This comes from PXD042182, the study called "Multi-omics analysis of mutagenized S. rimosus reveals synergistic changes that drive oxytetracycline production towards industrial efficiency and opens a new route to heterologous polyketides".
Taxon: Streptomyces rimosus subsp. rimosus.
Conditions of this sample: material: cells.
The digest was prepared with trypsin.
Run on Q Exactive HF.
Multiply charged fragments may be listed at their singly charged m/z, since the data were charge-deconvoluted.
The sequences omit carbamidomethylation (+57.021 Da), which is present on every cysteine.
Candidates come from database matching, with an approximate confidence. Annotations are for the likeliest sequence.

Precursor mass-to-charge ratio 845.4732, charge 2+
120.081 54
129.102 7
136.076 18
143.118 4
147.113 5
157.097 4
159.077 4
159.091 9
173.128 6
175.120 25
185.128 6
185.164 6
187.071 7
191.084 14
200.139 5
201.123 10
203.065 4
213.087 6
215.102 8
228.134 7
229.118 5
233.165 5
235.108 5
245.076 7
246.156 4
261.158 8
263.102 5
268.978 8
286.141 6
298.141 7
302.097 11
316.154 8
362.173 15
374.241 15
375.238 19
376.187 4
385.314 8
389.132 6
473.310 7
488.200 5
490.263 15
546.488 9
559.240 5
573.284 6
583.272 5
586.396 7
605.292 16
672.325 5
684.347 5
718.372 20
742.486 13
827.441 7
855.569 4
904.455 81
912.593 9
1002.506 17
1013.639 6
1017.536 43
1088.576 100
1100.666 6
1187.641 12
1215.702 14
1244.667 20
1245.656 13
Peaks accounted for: y1 +K = 147.113; y4 +GGL = 374.241; y5 +V = 473.310; y6 +L = 586.396; y8 +GV = 742.486; y9 +L = 855.569; y10 +G = 912.593; y11 +T = 1013.639; y12 +S = 1100.666; y13 +D = 1215.702; b2 +VD = 215.102; b3 +F = 362.173; y1-H2O = 129.102; internal GLG = 228.134; internal LDS-H2O = 298.141; internal LDS = 316.154; internal DFL = 376.187; Imm-F = 120.081
Proposed sequence: VDFLDSTGLGVLVGGLK
Assignment confidence: 99%
Elemental formula: C77H128N18O24; Monoisotopic mass: 1688.9349 Da; Intensity explained: 25%; Backbone bonds with an ion: 12 of 16; Organism: Streptomyces rimosus